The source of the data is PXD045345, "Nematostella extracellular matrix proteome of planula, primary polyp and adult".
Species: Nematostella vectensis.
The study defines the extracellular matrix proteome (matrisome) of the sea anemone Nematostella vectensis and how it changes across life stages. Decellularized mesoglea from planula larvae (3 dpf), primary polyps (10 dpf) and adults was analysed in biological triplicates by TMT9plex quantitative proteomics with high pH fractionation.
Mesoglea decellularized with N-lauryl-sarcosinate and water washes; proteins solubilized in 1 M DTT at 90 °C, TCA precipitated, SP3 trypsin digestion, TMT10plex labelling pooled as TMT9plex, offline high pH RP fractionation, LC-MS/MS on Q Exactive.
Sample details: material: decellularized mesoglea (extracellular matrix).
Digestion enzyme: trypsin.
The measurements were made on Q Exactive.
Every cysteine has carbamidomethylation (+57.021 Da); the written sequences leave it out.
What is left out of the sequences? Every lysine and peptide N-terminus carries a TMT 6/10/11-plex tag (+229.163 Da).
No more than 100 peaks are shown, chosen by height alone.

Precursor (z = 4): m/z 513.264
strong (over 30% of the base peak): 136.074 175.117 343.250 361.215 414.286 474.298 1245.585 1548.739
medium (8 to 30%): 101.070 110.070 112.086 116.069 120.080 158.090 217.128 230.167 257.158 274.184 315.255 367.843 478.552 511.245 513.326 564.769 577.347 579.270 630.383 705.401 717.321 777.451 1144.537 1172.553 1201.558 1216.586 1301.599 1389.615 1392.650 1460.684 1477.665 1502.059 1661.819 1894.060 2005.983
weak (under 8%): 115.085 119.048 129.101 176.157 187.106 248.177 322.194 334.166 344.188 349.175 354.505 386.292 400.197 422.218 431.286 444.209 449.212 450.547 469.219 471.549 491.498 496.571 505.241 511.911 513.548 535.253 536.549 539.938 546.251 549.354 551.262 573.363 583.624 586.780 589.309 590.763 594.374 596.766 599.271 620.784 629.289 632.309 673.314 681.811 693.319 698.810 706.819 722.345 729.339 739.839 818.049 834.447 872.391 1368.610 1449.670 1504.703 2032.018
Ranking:
1. IAYQEATQTFGVISVR + a calcium ion in place of two protons (+37.947 Da) (site open), 90%
Protein: DNA damage-binding protein 1 (NEMVEDRAFT_v1g241997, A7S0J1) | Precursor neutral mass: 2049.027 Da
Annotated peaks: 101.070 Q immonium | 112.086 R-NH3 immonium | 120.080 F immonium | 136.074 Y immonium | 158.090 y1-NH3 | 175.117 y1 | 187.106 int SV | 230.167 intact tag | 257.158 y2-NH3 | 274.184 y2 | 315.255 a1 | 343.250 b1 | 344.188 y3-NH3 | 361.215 y3 | 386.292 a2 | 414.286 b2 | 474.298 y4 | 549.354 a3 | 573.363 y5 | 577.347 b3 | 630.383 y6 | 673.314 y12++ | 705.401 b4 | 777.451 y7 | 872.391 b5 | 1449.670 a11 | 1477.665 b11